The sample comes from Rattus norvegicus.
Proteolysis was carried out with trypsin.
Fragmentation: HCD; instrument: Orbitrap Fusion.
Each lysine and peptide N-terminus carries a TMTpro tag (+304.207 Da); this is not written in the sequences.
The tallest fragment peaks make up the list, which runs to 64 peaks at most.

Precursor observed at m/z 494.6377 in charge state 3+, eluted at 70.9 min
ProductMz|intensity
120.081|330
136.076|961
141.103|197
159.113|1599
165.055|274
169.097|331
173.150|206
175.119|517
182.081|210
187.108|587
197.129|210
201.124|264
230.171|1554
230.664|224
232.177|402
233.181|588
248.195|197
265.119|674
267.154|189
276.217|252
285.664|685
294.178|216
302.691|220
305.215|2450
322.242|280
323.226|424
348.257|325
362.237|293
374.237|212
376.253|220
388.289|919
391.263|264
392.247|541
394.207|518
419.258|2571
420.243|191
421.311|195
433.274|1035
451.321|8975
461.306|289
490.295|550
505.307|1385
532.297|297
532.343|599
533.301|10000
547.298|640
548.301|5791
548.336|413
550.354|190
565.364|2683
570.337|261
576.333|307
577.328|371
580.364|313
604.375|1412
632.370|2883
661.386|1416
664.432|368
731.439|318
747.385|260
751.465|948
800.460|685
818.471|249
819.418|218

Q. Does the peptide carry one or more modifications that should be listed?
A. No.

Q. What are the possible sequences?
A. NNVVSVNK, probability 0.99

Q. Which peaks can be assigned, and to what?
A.
mz,ion
451.321,y1
565.364,y2
664.432,y3
751.465,y4
419.258,b1
533.301,b2
632.370,b3
731.439,b4
818.471,b5
548.336,y2-NH3
800.460,b5-H2O
391.263,a1
505.307,a2
604.375,a3
159.113,internal-VS-CO
169.097,internal-VS-H2O
187.108,internal-VS
305.215,intact tag

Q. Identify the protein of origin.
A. Transforming growth factor-beta-induced protein ig-h3 (Tgfbi, D4A8G5), residues 603 to 610.